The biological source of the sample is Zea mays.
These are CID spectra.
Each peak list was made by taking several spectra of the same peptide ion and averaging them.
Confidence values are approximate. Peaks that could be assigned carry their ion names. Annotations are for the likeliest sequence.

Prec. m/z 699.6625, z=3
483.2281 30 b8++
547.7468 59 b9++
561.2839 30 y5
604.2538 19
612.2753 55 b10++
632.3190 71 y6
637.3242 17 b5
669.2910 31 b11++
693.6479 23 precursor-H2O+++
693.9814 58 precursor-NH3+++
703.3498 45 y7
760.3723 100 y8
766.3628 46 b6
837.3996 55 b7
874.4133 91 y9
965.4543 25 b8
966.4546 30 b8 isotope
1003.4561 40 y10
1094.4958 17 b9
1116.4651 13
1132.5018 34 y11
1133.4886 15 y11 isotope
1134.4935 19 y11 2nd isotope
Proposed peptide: HKLEEEAQEENGAADTTPK (prob. 99%)
Modified residues: none; Calculated monoisotopic mass: 2095.9658 Da; Residues whose order the peaks leave open: H1-E5, D15-K19